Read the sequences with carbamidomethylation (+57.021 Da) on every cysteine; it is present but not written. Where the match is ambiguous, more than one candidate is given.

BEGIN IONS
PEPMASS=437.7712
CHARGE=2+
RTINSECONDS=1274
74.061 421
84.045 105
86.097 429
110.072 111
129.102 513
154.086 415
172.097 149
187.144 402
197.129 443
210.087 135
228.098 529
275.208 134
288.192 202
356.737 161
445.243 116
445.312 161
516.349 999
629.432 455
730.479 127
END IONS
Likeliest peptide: GSTIAAVKK
Estimated confidence: 99%
Alternative assignments: -
Modifications: none | Molecular formula: C38H71N11O12 | Share of listed intensity explained: 65% | Bond coverage: 5 of 8 | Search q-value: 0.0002 | Protein's organism: Amycolatopsis mediterranei
Marked peaks:
  275.208 y2 +KK
  445.312 y4 +AV
  516.349 y5 +A
  629.432 y6 +I
  730.479 y7 +T
  129.102 y1-H2O
  356.737 y7-H2O^2
  228.098 b3-H2O
  74.061 immonium T
  86.097 immonium L/I

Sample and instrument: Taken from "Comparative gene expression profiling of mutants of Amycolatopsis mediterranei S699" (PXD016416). Species: Amycolatopsis mediterranei S699. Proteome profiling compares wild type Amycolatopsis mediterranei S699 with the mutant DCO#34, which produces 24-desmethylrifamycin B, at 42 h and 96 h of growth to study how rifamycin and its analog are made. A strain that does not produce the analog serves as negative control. Recorded for this sample: material: cells. Enzyme: trypsin. The measurements were made on Q Exactive.